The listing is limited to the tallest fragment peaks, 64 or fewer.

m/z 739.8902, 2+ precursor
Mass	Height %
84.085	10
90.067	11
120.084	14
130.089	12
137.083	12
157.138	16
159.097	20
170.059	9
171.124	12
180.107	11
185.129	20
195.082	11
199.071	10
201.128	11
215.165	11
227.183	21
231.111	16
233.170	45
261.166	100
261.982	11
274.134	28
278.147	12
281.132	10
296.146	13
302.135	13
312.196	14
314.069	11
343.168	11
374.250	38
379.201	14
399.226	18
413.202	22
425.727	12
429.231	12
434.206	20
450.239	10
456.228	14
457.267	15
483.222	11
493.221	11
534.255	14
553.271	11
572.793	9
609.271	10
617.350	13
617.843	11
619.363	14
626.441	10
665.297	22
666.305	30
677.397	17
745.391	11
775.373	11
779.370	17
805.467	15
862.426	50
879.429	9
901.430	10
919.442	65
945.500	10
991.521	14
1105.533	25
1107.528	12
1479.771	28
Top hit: IFLWGPVTDESSK
Est. probability: 0.90
Monoisotopic mass: 1477.7453 Da
Precursor mass error: +13.9 ppm
Observed mass: 1477.766 Da
Residues the ladder does not order: I1-F2, P6-V7, T8-K13
Assigned peaks:
* 666.305 = y6
* 862.426 = y8
* 919.442 = y9
* 1105.533 = y10
* 553.271 = y10²⁺
* 261.166 = b2
* 374.250 = b3
* 617.350 = b5
* 130.089 = y1-NH3
* 901.430 = y9-H2O
* 233.170 = a2
* 84.085 = K-NH3 immonium
* 120.084 = F immonium
* 159.097 = W immonium

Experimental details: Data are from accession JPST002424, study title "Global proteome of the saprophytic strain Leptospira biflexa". Conditions of this sample: organism: Leptospira biflexa; strain: serovar Patoc strain Patoc 1 (Paris); fraction: gel section 9. Proteins were subjected to digestion with trypsin. The data come from Q Exactive.